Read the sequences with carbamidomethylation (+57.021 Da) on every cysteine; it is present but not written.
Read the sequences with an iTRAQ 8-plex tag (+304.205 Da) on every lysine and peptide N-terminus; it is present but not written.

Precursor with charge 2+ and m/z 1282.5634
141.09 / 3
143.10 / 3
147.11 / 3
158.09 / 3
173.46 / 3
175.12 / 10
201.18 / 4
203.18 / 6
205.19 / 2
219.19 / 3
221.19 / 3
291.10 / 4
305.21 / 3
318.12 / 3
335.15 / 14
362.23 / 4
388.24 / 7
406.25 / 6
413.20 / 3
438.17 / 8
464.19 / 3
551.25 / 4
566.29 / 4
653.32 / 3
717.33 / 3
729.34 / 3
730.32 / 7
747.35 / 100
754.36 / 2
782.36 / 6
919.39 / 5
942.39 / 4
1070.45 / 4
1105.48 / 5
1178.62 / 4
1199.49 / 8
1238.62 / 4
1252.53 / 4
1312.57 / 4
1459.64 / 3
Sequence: TCSECQELFWGDPSVECR
Certainty: confident
Monoisotopic mass: 2563.1084 Da | Explained intensity: 73% | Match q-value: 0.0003 | Residues the ladder does not order: G11-D12, P13-V15
Peak annotations:
mz,ion
158.09,y1-NH3
175.12,y1
318.12,y2-NH3
335.15,y2
406.25,b1
464.19,y3
566.29,b2
653.32,b3
729.34,y6-H2O
730.32,y6-NH3
747.35,y6
754.36,a4
782.36,b4
919.39,y8
942.39,b5
1070.45,b6
1105.48,y9
1199.49,b7
1252.53,y10
1312.57,b8
1459.64,b9

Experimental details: Organism: Sus scrofa domesticus. Sample conditions: run type: fraction series; strain: Duroc x Landrace x Large White crossbred; material: longissimus dorsi skeletal muscle; multiplexed diets: control (1.31% lysine), lysine deficiency (0.83% lysine), lysine rescue, pooled reference; fraction: 8. enzyme=trypsin. Instrument = Orbitrap Fusion; fragmentation = HCD.